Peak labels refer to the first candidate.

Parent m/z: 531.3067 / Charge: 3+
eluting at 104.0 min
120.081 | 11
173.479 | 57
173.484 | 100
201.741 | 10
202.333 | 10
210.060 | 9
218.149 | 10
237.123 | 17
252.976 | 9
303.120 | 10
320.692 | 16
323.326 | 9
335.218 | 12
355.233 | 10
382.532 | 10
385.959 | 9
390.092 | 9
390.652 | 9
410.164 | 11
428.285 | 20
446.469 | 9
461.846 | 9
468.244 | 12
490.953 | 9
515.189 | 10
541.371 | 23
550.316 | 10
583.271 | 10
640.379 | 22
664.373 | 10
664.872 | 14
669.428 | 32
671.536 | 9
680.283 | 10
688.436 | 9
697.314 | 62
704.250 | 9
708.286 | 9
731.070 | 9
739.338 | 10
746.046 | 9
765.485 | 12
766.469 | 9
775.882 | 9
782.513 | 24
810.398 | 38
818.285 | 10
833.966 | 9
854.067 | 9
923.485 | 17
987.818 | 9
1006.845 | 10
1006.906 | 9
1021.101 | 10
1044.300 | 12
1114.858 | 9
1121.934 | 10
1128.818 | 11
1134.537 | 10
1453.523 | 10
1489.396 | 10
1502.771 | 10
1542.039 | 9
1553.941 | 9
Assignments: y2 = 218.149 | b6++ = 335.218 | int(LLQ) = 355.233 | b4 = 428.285 | y4 = 468.244 | b5 = 541.371 | y5 = 583.271 | b6 = 669.428 | y6-NH3 = 680.283 | y6 = 697.314 | b7-NH3 = 765.485 | b7 = 782.513 | y7 = 810.398 | y8 = 923.485
Top hit: KSVLLQLLNDSYAK (prob. 0.99)
Matched intensity: 31%
Bonds covered: 8 of 13
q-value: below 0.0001
Stretches of unproven order: K1-L4, S11-Y12, A13-K14

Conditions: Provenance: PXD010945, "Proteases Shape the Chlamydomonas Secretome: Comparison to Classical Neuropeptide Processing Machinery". The analysed material came from Chlamydomonas reinhardtii. The digest was prepared with trypsin. Fragmentation: HCD; instrument: Orbitrap Fusion.